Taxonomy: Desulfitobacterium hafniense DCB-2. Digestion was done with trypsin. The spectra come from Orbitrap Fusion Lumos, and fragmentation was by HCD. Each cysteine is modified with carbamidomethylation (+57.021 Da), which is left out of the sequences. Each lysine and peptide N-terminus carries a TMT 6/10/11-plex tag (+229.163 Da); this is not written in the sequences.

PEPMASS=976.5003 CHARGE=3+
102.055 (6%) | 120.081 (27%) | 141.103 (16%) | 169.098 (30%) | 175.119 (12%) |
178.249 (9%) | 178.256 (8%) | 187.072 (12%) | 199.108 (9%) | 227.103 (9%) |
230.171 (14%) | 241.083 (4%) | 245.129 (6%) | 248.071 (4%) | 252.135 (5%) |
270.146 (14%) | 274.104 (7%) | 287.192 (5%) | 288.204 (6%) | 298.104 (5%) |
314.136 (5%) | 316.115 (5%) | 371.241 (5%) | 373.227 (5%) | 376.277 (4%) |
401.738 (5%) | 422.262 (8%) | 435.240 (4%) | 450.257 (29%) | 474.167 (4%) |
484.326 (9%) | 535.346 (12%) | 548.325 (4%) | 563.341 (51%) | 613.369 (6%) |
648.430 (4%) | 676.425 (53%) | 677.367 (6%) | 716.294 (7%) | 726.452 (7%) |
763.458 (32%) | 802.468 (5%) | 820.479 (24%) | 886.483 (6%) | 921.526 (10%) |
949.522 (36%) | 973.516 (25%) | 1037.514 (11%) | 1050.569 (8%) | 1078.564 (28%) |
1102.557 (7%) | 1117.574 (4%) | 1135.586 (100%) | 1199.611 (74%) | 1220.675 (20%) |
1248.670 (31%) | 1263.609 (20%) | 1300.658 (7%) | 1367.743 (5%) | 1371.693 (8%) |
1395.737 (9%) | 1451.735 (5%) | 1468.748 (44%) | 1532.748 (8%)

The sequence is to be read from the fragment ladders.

With m/z 976.5003 and charge 3+, the precursor has a neutral mass of 2926.479 Da.

y ladder (C-terminus first), start = water + proton (19.018):
y1 175.119: +156.101 = R
y2 288.204: +113.085 = L/I
y3 435.240: +147.036 = M(+15.99)
y4 548.325: +113.085 = L/I
y5 677.367: +129.042 = E
y ion 1037.514: +360.147 = an unresolved gap
y ion 1263.609: +226.095 = a gap, perhaps E + P
y ion 1532.748: +269.139 = an unresolved gap
What is left from the last y ion to MH+: 1394.74 = an unresolved gap

b-ion series, N-terminus onward, starting at 1.007 (a proton):
b1 287.192: +286.185 = G with the terminal +229.16
b2 450.257: +163.065 = Y
b3 563.341: +113.084 = L/I
b4 676.425: +113.084 = L/I
b5 763.458: +87.033 = S
b6 820.479: +57.021 = G
b7 949.522: +129.043 = E
b8 1078.564: +129.042 = E
b9 1135.586: +57.022 = G
b10 1248.670: +113.084 = L/I
b11 1395.737: +147.067 = F

That gives GYLLSGEEGLF(269.139 Da)(226.095 Da)(360.147 Da)ELM(ox)LR; these steps do not settle the rest. Each L may be isoleucine.

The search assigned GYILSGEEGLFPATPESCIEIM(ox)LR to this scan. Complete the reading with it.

PAT weighs 269.138, for the gap of 269.139.
PE weighs 226.095, for the gap of 226.095.
SC(cam)I weighs 360.147, for the gap of 360.147.
Peptide mass: 2926.466 Da (calculated).

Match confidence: 99%
Explained peaks: 102.055 -> Imm-E; 120.081 -> Imm-F; 141.103 -> int(PA-CO); 169.098 -> int(PA); 175.119 -> y1; 187.072 -> int(GE); 199.108 -> int(TP); 227.103 -> int(PE); 230.171 -> whole tag; 245.129 -> int(FP); 248.071 -> int(SC); 252.135 -> int(PAT-H2O); 270.146 -> int(PAT); 274.104 -> int(SGE); 287.192 -> b1; 288.204 -> y2; 298.104 -> int(GEE-H2O); 314.136 -> int(PES); 316.115 -> int(GEE); 371.241 -> y3-CH4SO; 422.262 -> a2; 435.240 -> y3; 450.257 -> b2; 474.167 -> int(PESC); 484.326 -> y4-CH4SO; 535.346 -> a3; 548.325 -> y4; 563.341 -> b3; 613.369 -> y5-CH4SO; 648.430 -> a4; 676.425 -> b4; 677.367 -> y5; 716.294 -> int(PESCIE); 726.452 -> y6-CH4SO; 763.458 -> b5; 802.468 -> b6-H2O; 820.479 -> b6; 886.483 -> y7-CH4SO; 921.526 -> a7; 949.522 -> b7; 973.516 -> y8-CH4SO; 1037.514 -> y8; 1050.569 -> a8; 1078.564 -> b8; 1102.557 -> y9-CH4SO; 1117.574 -> b9-H2O; 1135.586 -> b9; 1199.611 -> y10-CH4SO; 1220.675 -> a10; 1248.670 -> b10; 1263.609 -> y10; 1300.658 -> y11-CH4SO; 1367.743 -> a11; 1371.693 -> y12-CH4SO; 1395.737 -> b11; 1468.748 -> y13-CH4SO; 1532.748 -> y13